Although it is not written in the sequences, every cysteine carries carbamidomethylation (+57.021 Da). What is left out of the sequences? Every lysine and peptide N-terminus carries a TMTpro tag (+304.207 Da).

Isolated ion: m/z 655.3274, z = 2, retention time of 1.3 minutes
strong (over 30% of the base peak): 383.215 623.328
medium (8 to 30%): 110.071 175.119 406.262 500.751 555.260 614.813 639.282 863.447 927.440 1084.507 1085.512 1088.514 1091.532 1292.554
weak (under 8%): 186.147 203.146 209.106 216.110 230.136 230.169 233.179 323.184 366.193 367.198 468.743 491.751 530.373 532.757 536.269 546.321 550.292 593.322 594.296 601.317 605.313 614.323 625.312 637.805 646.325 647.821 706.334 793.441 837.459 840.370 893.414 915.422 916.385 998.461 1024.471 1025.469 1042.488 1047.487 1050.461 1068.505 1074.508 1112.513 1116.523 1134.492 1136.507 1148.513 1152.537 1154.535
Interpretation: TASTM(ox)DHAR [very likely, 95%]
Mods: oxidation on M5 | Mass error: -1.1 ppm | Share of listed intensity explained: 43% | Bond coverage: 4 of 8 | Cleavage: one end was not made by the enzyme
Fragment ions: {"immonium H": 110.071, "y1": 175.119, "y3": 383.215, "b1": 406.262, "b7^2": 532.757, "b3-18": 546.321, "precursor-64^2": 623.328, "precursor-18^2": 646.325, "b6-64": 863.447, "b6": 927.440}

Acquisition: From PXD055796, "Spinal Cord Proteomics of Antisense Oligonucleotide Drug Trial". organism=Homo sapiens. Recorded for this sample: run type: fraction series; material: spinal cord tissue; extract: high-pH reversed-phase peptide fraction; fraction: 49. Digestion of the proteins employed trypsin. Note that the data were acquired on Orbitrap Astral with HCD fragmentation.